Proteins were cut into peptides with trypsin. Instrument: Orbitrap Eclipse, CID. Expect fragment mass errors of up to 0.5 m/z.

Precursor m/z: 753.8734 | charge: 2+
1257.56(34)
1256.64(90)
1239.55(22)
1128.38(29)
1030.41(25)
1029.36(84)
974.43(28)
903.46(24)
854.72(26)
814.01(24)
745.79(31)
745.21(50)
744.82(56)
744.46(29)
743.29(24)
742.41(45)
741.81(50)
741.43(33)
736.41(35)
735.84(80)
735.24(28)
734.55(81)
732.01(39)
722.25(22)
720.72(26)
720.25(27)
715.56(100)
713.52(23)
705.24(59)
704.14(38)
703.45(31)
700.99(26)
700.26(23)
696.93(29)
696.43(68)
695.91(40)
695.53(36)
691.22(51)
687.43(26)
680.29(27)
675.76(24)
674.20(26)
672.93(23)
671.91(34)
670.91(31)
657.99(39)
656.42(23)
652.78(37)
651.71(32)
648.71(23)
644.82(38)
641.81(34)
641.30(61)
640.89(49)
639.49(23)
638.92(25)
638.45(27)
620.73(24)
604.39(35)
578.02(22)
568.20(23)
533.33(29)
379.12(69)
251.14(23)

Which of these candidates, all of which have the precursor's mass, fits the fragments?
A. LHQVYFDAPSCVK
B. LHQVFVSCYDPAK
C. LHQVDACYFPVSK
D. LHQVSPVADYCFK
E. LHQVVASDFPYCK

Select A (LHQVYFDAPSCVK).

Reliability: 99%
Peaks accounted for: 251.14 (b(2)), 379.12 (b(3)), 533.33 (y(5)), 604.39 (y(6)), 641.30 (b(5)), 744.82 (precursor-H2O++), 903.46 (b(7)), 974.43 (b(8)), 1029.36 (y(9)), 1030.41 (y(9) 13C), 1128.38 (y(10)), 1239.55 (y(11)-NH3), 1256.64 (y(11)), 1257.56 (y(11) 13C)